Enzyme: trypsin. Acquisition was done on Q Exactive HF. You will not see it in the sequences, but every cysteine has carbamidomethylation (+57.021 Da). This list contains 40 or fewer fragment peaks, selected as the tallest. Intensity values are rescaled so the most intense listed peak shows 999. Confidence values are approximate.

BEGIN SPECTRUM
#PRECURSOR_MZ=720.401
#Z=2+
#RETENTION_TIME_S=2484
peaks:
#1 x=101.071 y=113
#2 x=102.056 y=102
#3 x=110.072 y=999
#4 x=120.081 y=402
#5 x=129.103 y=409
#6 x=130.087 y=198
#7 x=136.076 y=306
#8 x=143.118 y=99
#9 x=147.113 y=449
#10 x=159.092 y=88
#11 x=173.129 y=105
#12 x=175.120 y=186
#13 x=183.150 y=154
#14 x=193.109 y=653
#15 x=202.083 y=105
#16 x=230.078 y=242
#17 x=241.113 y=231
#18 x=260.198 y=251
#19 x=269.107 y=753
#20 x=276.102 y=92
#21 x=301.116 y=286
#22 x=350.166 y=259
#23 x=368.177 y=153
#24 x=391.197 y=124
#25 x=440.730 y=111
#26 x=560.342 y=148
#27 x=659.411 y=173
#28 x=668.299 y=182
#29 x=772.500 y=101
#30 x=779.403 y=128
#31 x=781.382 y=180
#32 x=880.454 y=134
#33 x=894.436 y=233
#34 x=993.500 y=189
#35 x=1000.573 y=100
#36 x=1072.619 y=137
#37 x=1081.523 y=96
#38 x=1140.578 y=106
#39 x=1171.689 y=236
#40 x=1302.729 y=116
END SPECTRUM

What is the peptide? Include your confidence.
HMVNWIVSNVLK
P(correct): 99%

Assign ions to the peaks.
mz,ion
110.072,Imm-H
129.103,y(1)-H2O
130.087,y(1)-NH3
147.113,y(1)
159.092,Imm-W
202.083,int SN
241.113,a(2)
260.198,y(2)
269.107,b(2)
350.166,b(3)-H2O
368.177,b(3)
391.197,b(6)++
440.730,b(7)++
560.342,y(5)
659.411,y(6)
668.299,b(5)
772.500,y(7)
781.382,b(6)
880.454,b(7)
1072.619,y(9)
1081.523,b(9)
1171.689,y(10)
1302.729,y(11)

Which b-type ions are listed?
b2, b3, b5, b6, b7 and b9.

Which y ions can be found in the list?
y1, y2, y5, y6, y7, y9, y10 and y11.

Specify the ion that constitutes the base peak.
For m/z 110.072, the assignment is Imm-H: the immonium ion of histidine.